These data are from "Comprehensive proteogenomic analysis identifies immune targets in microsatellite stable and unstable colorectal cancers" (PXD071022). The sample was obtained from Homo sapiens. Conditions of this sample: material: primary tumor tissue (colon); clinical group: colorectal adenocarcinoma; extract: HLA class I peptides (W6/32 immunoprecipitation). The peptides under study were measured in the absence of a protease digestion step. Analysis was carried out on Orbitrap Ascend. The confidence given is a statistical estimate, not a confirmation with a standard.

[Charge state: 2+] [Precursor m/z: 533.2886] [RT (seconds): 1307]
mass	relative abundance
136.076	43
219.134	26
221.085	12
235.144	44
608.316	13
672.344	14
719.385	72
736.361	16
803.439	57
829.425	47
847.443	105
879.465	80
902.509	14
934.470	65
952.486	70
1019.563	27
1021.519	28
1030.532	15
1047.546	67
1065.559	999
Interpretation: YVDRGKQSL
ID confidence: very high
Next best: none found
Modified residues: none | Molecular formula: C46H76N14O15 | Calculated monoisotopic mass: 1064.5615 Da | Precursor error: +1.1 ppm | Share of listed intensity explained: 23% | Bonds covered: 5 of 8 | Measured neutral mass: 1064.563 Da | Stretches of unproven order: D3-K6
Annotated peaks: b7 = 847.443, b6 = 719.385, b8 = 934.470, y7 = 803.439, a2 = 235.144, Imm-Y = 136.076, y2 = 219.134, y8 = 902.509